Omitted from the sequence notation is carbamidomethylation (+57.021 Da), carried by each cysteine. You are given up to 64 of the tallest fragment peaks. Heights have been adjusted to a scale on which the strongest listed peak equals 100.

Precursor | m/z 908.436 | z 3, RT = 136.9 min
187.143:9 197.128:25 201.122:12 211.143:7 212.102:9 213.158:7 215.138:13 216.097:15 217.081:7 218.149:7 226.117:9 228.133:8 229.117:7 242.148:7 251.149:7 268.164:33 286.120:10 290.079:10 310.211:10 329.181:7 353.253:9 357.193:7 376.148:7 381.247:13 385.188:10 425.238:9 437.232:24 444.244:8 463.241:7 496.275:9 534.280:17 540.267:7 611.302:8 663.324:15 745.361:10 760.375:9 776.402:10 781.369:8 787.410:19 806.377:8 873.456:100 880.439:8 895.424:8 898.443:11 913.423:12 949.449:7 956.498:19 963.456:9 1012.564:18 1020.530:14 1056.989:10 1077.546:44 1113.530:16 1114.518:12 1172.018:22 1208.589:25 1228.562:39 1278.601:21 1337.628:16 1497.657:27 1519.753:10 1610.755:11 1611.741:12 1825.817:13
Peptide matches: {"HGADYAKDYFTDLITNDSINFFR": "60%"}
Neutral mass: 2722.286 Da
Labelled peaks: [(1497.657, "b13+"), (1208.589, "y10-H2O+"), (1113.530, "y9+"), (1825.817, "b16+"), (913.423, "b16++"), (898.443, "y7+"), (1610.755, "b14+"), (880.439, "y7-H2O+")]

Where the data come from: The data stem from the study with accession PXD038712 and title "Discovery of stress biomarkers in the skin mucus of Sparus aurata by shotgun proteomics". The origin of the sample is Sparus aurata. Skin mucus diluted, solubilised with DTT/EDTA buffer, cleaned up with a 2D clean-up kit, SP3 preparation, trypsin/LysC digestion; nanoLC C18 (50 cm) on Q Exactive, positive DDA top-10 HCD. Digestion of the proteins employed trypsin. Mass spectrometer used: Q Exactive.